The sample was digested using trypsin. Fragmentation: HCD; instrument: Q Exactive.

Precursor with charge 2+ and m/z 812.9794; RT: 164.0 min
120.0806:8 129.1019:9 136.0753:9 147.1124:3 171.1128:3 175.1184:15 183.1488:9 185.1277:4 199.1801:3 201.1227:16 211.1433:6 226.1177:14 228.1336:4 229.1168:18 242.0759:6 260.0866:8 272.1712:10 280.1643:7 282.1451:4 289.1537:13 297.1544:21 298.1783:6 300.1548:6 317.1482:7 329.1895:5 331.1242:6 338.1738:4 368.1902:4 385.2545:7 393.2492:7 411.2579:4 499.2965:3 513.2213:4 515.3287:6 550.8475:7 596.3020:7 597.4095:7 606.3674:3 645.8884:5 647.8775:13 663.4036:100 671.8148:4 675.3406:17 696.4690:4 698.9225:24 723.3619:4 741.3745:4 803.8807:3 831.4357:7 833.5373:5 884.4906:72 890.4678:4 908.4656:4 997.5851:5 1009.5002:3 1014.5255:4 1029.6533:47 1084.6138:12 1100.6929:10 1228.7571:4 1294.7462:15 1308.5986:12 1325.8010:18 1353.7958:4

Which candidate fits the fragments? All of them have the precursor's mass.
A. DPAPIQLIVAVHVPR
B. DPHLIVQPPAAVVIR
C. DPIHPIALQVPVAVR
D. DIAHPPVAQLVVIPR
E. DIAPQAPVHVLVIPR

The answer is E. The b and y ions that match come to 3 for A, 1 for B, 2 for C, 10 for D and 18 for E.

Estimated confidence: confident
Annotated peaks:
m/z 175.1184: y1
m/z 183.1488: int. IP-CO
m/z 185.1277: int. IA
m/z 201.1227: a2
m/z 211.1433: int. IP
m/z 226.1177: int. PQ
m/z 229.1168: b2
m/z 272.1712: y2
m/z 282.1451: b3-H2O
m/z 297.1544: int. APQ
m/z 300.1548: b3
m/z 368.1902: int. APQA
m/z 385.2545: y3
m/z 515.3287: y9²⁺
m/z 550.8475: y10²⁺
m/z 596.3020: b6
m/z 597.4095: y5
m/z 606.3674: y11-NH3²⁺
m/z 663.4036: y12²⁺
m/z 675.3406: b7-H2O
m/z 696.4690: y6
m/z 698.9225: y13²⁺
m/z 833.5373: y7
m/z 1029.6533: y9
m/z 1100.6929: y10
m/z 1228.7571: y11
m/z 1325.8010: y12
m/z 1353.7958: b13